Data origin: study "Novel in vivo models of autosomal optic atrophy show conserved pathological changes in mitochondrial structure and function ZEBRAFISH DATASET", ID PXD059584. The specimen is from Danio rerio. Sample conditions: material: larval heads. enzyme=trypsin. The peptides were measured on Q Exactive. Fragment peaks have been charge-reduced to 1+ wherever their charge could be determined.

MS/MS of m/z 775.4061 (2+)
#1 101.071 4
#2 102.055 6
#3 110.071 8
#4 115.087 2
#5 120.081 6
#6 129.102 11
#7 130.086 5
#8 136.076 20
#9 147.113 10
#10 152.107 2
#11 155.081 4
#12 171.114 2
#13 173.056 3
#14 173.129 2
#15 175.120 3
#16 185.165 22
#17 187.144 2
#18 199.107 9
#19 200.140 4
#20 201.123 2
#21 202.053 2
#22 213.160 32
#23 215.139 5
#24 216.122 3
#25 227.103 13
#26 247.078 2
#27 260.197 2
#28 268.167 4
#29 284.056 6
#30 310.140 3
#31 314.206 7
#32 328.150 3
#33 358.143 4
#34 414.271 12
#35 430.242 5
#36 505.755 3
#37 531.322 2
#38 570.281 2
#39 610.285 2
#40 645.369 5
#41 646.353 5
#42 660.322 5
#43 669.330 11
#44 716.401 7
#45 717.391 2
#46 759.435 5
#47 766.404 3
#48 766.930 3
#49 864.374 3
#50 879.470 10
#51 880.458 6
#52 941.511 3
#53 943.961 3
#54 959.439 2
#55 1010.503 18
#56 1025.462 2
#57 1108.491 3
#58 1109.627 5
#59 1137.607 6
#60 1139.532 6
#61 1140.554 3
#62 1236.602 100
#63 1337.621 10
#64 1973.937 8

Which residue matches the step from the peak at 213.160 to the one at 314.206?
Gap 101.046: threonine (T), residue mass 101.048.

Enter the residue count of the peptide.
The peptide is 13 residues long.

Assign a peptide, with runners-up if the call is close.
1. VLTPEMYANLRDK: 99%

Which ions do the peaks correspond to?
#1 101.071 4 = ?
#2 102.055 6 = Imm-E
#3 110.071 8 = ?
#4 115.087 2 = ?
#5 120.081 6 = ?
#6 129.102 11 = y1-H2O
#7 130.086 5 = y1-NH3
#8 136.076 20 = Imm-Y
#9 147.113 10 = y1
#10 152.107 2 = ?
#11 155.081 4 = ?
#12 171.114 2 = TP-CO internal
#13 173.056 3 = ?
#14 173.129 2 = ?
#15 175.120 3 = ?
#16 185.165 22 = a2
#17 187.144 2 = LT-CO internal
#18 199.107 9 = TP internal
#19 200.140 4 = ?
#20 201.123 2 = ?
#21 202.053 2 = ?
#22 213.160 32 = b2
#23 215.139 5 = LT internal
#24 216.122 3 = ?
#25 227.103 13 = PE internal
#26 247.078 2 = ?
#27 260.197 2 = ?
#28 268.167 4 = ?
#29 284.056 6 = ?
#30 310.140 3 = TPE-H2O internal
#31 314.206 7 = b3
#32 328.150 3 = TPE internal
#33 358.143 4 = PEM internal
#34 414.271 12 = ?
#35 430.242 5 = ?
#36 505.755 3 = y8^2
#37 531.322 2 = y4
#38 570.281 2 = y9^2
#39 610.285 2 = y10-NH3^2
#40 645.369 5 = y5
#41 646.353 5 = ?
#42 660.322 5 = y11-H2O^2
#43 669.330 11 = y11^2
#44 716.401 7 = y6
#45 717.391 2 = ?
#46 759.435 5 = ?
#47 766.404 3 = precursor-H2O^2
#48 766.930 3 = ?
#49 864.374 3 = ?
#50 879.470 10 = y7
#51 880.458 6 = ?
#52 941.511 3 = ?
#53 943.961 3 = ?
#54 959.439 2 = ?
#55 1010.503 18 = y8
#56 1025.462 2 = ?
#57 1108.491 3 = ?
#58 1109.627 5 = ?
#59 1137.607 6 = ?
#60 1139.532 6 = y9
#61 1140.554 3 = ?
#62 1236.602 100 = y10
#63 1337.621 10 = ?
#64 1973.937 8 = ?

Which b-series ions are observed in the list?
b2 and b3.

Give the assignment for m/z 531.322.
m/z 531.322 represents y4, namely the last 4 residues (LRDK), charge 1+.

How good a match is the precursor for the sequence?
A theoretical m/z of 775.4058 puts the error at +0.4 ppm.